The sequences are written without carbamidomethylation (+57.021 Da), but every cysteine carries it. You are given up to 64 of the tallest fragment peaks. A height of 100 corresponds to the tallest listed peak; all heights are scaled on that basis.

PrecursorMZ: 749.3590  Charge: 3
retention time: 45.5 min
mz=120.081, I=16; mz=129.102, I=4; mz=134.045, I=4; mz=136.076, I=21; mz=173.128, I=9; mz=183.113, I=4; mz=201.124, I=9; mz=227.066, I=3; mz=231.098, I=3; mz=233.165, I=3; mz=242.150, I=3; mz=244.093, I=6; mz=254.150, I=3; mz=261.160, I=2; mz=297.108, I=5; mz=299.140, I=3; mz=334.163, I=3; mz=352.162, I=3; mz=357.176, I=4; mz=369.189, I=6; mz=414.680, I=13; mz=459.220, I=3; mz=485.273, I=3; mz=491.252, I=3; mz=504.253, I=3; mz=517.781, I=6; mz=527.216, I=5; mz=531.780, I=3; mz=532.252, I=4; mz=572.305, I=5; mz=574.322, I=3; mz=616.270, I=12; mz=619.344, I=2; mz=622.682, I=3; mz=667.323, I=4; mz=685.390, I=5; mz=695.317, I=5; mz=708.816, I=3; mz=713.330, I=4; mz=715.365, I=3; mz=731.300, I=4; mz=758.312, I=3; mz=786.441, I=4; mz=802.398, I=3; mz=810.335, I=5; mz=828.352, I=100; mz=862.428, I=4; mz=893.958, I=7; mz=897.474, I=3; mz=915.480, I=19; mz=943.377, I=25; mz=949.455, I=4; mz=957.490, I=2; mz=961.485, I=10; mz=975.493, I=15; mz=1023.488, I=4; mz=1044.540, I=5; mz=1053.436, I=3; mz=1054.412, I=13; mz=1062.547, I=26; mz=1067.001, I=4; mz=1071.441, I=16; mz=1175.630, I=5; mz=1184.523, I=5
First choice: LSAGDKLTEFLQDPDRYYD (confident)
Modified residues: none
Monoisotopic mass: 2245.0539 Da
Explained intensity: 84%
Protein: Galactosylceramide sulfotransferase (GAL3ST1, Q99999)
Location: 187-205
Taxon: Homo sapiens
Matched peaks:
mz=120.081, I=16, ion=Imm-F; mz=129.102, I=4, ion=?; mz=134.045, I=4, ion=y1; mz=136.076, I=21, ion=Imm-Y; mz=173.128, I=9, ion=a2; mz=183.113, I=4, ion=b2-18; mz=201.124, I=9, ion=b2; mz=227.066, I=3, ion=?; mz=231.098, I=3, ion=TE internal; mz=233.165, I=3, ion=FL-28 internal; mz=242.150, I=3, ion=LQ internal; mz=244.093, I=6, ion=QD internal; mz=254.150, I=3, ion=b3-18; mz=261.160, I=2, ion=FL internal; mz=297.108, I=5, ion=y2; mz=299.140, I=3, ion=?; mz=334.163, I=3, ion=?; mz=352.162, I=3, ion=?; mz=357.176, I=4, ion=LQD internal; mz=369.189, I=6, ion=PDR internal; mz=414.680, I=13, ion=y6^2; mz=459.220, I=3, ion=?; mz=485.273, I=3, ion=?; mz=491.252, I=3, ion=LTEF internal; mz=504.253, I=3, ion=?; mz=517.781, I=6, ion=?; mz=527.216, I=5, ion=y8-18^2; mz=531.780, I=3, ion=b10^2; mz=532.252, I=4, ion=PDRY internal; mz=572.305, I=5, ion=b6; mz=574.322, I=3, ion=?; mz=616.270, I=12, ion=y4; mz=619.344, I=2, ion=?; mz=622.682, I=3, ion=?; mz=667.323, I=4, ion=?; mz=685.390, I=5, ion=b7; mz=695.317, I=5, ion=PDRYY internal; mz=708.816, I=3, ion=?; mz=713.330, I=4, ion=?; mz=715.365, I=3, ion=?; mz=731.300, I=4, ion=y5; mz=758.312, I=3, ion=?; mz=786.441, I=4, ion=b8; mz=802.398, I=3, ion=?; mz=810.335, I=5, ion=y6-18; mz=828.352, I=100, ion=y6; mz=862.428, I=4, ion=?; mz=893.958, I=7, ion=b16^2; mz=897.474, I=3, ion=b9-18; mz=915.480, I=19, ion=b9; mz=943.377, I=25, ion=y7; mz=949.455, I=4, ion=?; mz=957.490, I=2, ion=?; mz=961.485, I=10, ion=?; mz=975.493, I=15, ion=b17^2; mz=1023.488, I=4, ion=y17^2; mz=1044.540, I=5, ion=b10-18; mz=1053.436, I=3, ion=y8-18; mz=1054.412, I=13, ion=y8-17; mz=1062.547, I=26, ion=b10; mz=1067.001, I=4, ion=y18^2; mz=1071.441, I=16, ion=y8; mz=1175.630, I=5, ion=b11; mz=1184.523, I=5, ion=y9

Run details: Sample: Homo sapiens. Dissociation method: HCD.